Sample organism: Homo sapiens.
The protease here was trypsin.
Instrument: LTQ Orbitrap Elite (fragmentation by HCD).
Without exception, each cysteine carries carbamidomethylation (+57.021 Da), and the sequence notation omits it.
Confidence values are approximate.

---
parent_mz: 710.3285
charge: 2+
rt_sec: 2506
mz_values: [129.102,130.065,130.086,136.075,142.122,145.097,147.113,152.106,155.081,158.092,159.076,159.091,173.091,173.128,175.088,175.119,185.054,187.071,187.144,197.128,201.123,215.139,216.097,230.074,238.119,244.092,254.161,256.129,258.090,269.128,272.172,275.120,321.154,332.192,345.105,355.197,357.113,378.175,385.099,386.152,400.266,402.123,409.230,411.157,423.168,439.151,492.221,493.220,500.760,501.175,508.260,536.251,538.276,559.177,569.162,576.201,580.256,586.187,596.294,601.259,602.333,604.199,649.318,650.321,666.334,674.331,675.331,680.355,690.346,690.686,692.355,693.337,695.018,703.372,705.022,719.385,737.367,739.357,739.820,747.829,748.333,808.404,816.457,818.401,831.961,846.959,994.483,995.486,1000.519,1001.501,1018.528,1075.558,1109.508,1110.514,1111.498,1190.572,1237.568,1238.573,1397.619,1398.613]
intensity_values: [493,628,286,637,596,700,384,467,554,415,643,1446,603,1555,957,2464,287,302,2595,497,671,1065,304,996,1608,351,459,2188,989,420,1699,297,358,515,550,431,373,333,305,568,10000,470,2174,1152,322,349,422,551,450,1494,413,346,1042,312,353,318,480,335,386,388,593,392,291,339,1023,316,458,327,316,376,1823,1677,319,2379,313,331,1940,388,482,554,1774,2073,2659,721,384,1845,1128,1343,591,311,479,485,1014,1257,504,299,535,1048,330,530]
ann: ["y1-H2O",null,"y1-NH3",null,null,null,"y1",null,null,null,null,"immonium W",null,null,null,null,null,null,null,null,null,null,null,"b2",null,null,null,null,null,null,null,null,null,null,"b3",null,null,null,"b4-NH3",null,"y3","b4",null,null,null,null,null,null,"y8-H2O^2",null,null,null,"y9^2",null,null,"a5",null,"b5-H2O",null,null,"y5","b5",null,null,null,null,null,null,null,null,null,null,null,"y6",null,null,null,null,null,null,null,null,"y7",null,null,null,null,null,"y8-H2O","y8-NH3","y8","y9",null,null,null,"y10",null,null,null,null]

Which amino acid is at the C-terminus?
Lysine, i.e. K.

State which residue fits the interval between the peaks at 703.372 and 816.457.
That is a gap of 113.085, so it matches leucine or isoleucine (L/I) (residue mass 113.084).

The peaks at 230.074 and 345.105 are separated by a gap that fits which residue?
The gap amounts to 115.031; the matching residue is aspartate (D) at residue mass 115.027.

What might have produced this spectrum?
DNDGW(+15.99)LTSDPRK
Confidence in the match: strong
Competing matches: none close

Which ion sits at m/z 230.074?
The ion observed at m/z 230.074 is b2. It represents the first 2 residues (DN), charge 1+.

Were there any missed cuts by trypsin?
Yes, 1: after R11.

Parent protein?
Fibrinogen beta chain (FGB, P02675), residues 411 to 422.